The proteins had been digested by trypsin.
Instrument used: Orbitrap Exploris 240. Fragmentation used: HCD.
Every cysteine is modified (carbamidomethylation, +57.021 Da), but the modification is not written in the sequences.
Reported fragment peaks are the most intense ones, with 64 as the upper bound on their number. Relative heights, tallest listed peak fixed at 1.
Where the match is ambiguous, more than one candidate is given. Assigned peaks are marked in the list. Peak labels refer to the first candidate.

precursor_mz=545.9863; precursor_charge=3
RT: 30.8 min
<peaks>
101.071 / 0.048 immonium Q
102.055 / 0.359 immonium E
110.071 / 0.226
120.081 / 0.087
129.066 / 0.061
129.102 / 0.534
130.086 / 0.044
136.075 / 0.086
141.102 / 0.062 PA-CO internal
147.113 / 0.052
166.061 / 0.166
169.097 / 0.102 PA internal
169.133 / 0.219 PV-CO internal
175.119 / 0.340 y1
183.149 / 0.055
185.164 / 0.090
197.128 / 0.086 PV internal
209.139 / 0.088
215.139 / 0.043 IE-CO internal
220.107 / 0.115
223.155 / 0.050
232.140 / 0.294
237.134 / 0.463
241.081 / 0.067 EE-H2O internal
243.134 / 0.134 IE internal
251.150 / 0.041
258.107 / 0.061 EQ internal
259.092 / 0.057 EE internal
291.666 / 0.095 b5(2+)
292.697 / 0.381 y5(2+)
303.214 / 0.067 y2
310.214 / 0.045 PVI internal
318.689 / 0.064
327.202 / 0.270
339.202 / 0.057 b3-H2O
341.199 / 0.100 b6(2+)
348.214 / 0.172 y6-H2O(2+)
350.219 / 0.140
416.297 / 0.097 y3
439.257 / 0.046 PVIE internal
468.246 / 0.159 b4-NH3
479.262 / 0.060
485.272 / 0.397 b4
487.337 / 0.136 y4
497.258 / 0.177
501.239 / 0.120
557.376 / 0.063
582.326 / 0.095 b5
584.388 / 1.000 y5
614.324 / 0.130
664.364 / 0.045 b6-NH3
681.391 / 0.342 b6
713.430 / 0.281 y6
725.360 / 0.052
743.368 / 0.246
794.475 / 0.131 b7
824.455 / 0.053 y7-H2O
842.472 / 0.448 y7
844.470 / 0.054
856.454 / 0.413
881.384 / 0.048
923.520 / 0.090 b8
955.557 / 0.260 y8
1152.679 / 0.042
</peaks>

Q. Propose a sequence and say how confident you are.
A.
#1 KVEQPVIEEPALKR (99%)

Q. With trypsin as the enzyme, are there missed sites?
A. 2: after K1 and K13.

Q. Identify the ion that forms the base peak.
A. Identity of m/z 584.388: y5 - the last 5 residues (PALKR), charge 1+.